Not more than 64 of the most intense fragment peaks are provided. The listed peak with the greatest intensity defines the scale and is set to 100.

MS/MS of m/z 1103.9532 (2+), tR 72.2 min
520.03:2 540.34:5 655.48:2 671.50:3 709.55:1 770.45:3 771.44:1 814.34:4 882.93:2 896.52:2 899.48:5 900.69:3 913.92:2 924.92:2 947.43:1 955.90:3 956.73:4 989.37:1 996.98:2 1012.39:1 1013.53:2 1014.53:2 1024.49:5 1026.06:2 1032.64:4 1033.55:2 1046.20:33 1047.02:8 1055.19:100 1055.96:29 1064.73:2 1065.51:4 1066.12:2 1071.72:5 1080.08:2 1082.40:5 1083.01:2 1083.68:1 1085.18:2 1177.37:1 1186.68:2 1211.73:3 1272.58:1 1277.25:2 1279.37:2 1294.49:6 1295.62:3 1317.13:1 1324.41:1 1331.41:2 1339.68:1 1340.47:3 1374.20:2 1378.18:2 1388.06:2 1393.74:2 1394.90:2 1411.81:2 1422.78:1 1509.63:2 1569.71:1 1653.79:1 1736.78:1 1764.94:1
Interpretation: TPEELEDVS[Phospho]DLEDDHEVR
Conf.: 0.98
Next best: none found
PTMs: phosphorylation on S9 | Theoretical neutral mass: 2205.8951 Da | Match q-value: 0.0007 | Source protein: Catenin alpha-3 (Ctnna3, Q65CL1) | Location: 629-646 | Observed mass: 2205.892 Da | Order not shown by the fragments: T1-D7, S9-L11, H15-R18
Marked peaks: precursor-H3PO4++ (1055.19); y10+ (1294.49); y7+ (899.48); y4+ (540.34); b7+ (814.34); y16-H3PO4++ (955.90); a6+ (671.50); y6+ (770.45); y6+ M+1 (771.44); b12-H3PO4+ (1339.68); b14-H3PO4+ (1569.71)

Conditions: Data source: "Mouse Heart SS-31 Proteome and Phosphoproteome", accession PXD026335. The sample originates from Mus musculus. Experimental condition: material: heart; extract: phosphopeptide enrichment (Fe-IMAC); method: LTQ Orbitrap Velos, CID ion trap MS/MS. Proteins were cut into peptides with trypsin. The experiment used CID for fragmentation. MS2 resolution: low (0.5 m/z tolerance).